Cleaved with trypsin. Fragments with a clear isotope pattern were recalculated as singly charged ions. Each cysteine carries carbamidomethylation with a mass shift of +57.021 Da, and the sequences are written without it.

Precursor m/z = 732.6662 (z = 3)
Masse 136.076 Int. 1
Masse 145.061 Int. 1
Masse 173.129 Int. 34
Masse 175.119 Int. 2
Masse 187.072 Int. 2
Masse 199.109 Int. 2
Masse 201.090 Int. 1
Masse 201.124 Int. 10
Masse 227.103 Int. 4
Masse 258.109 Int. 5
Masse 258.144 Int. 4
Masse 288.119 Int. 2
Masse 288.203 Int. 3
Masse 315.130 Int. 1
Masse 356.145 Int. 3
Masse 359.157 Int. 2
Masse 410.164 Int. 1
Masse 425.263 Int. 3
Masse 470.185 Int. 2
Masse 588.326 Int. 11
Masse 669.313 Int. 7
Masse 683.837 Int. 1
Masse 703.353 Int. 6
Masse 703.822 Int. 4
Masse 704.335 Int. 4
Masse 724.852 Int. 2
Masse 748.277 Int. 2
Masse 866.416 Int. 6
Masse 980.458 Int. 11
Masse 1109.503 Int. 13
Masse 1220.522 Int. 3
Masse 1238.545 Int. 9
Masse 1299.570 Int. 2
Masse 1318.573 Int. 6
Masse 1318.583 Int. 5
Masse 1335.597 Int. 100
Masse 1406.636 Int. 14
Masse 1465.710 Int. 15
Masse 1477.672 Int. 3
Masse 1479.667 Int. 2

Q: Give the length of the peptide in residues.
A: A total of 20 residues.

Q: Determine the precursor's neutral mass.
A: 2194.977 Da. Working: subtract the proton mass 1.00728 from the m/z, then multiply by 3.

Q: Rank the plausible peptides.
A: SLGSSTGEAAPEENYDYHLR
Confidence: almost certain

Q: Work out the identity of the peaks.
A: {"136.076": "imm Y", "145.061": "internal-GS", "173.129": "a2", "175.119": "y1", "187.072": "internal-GE", "199.109": "internal-PE-CO", "201.124": "b2", "227.103": "internal-PE", "258.109": "internal-GEA", "258.144": "b3", "288.119": "internal-TGE", "288.203": "y2", "356.145": "internal-PEE", "359.157": "internal-TGEA", "425.263": "y3", "470.185": "internal-PEEN", "588.326": "y4", "703.353": "y5", "703.822": "y11^2", "748.277": "internal-PEENYD", "866.416": "y6", "980.458": "y7", "1109.503": "y8", "1238.545": "y9", "1318.573": "y10-NH3", "1335.597": "y10", "1406.636": "y11", "1477.672": "y12"}

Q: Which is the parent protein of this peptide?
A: Aryl hydrocarbon receptor nuclear translocator homolog (LOC113496905, A0A7E5VVF5, Trichoplusia ni), residues 427 to 446.

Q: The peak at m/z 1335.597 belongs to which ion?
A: m/z 1335.597 is identified as y10, representing the last 10 residues (PEENYDYHLR), charge 1+.

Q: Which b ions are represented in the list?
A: b2 and b3.

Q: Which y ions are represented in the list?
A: y1, y2, y3, y4, y5, y6, y7, y8, y9, y10, y11 and y12.